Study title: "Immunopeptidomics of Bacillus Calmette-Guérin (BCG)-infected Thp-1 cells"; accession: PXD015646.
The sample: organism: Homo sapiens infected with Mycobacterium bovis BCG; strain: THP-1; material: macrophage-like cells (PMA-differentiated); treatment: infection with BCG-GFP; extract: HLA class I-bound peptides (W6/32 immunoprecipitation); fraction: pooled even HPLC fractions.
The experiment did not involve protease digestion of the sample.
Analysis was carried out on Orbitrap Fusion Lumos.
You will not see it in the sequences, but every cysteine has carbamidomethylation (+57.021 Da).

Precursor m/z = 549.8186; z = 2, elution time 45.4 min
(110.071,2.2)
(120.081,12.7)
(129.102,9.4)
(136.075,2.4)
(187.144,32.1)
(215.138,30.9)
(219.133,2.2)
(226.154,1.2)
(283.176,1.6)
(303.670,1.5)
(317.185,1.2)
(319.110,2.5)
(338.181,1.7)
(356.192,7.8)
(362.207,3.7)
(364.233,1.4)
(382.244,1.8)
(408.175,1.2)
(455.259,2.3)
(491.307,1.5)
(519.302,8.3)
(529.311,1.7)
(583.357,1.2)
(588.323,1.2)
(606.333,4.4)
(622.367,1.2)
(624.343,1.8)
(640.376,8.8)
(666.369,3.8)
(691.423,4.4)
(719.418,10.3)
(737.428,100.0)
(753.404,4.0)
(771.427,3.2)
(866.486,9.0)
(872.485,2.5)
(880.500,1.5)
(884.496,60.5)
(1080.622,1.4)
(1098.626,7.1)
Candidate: TLFPGKVHSL
Match probability: 99%
Alternative assignments: none
Mods: none
Theoretical neutral mass: 1097.6233 Da
Precursor error: -0.6 ppm
Backbone bonds with an ion: 7 of 9
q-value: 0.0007
Source protein: tRNA (34-2'-O)-methyltransferase regulator WDR6 (WDR6, Q9NNW5)
Residues: 432-441
Neutral mass: 1097.623 Da
Stretches of unproven order: T1-L2, S9-L10
Labelled peaks: 219.133 = y2, 356.192 = y3, 455.259 = y4, 583.357 = y5, 640.376 = y6, 737.428 = y7, 884.496 = y8, 215.138 = b2, 362.207 = b3, 880.500 = b8, 338.181 = y3-H2O, 283.176 = y5-H2O²⁺, 622.367 = y6-H2O, 719.418 = y7-H2O, 866.486 = y8-H2O, 187.144 = a2, 1098.626 = parent, 382.244 = PGKV internal, 519.302 = PGKVH internal, 606.333 = PGKVHS internal, 110.071 = immonium H, 120.081 = immonium F